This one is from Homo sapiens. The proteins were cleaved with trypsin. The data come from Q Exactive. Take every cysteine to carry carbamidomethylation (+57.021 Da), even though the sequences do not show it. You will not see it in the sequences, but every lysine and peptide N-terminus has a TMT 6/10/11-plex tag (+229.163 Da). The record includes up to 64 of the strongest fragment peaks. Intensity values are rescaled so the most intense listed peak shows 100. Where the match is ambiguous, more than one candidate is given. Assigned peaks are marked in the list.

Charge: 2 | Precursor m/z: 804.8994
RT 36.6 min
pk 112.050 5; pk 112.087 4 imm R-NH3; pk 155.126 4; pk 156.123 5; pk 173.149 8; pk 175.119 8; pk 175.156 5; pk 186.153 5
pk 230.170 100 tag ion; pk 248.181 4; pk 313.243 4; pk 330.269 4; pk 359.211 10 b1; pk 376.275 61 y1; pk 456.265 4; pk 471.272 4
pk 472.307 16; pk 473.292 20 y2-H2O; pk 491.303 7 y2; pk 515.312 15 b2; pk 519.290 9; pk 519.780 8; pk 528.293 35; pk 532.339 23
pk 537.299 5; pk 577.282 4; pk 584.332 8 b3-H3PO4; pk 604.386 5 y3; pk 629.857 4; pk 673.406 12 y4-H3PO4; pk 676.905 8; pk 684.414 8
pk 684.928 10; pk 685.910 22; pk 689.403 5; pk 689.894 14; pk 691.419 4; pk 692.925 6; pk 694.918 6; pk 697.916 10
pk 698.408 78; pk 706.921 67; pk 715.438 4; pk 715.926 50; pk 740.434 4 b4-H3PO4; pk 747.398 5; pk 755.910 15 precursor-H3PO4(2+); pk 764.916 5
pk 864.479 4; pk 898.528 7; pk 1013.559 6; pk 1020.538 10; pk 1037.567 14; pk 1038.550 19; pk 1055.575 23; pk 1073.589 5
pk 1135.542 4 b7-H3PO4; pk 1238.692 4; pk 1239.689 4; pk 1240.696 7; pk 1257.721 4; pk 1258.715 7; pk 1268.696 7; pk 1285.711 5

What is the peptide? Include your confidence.
ERS[Phospho]RS[Phospho]IDK
Conf.: 99%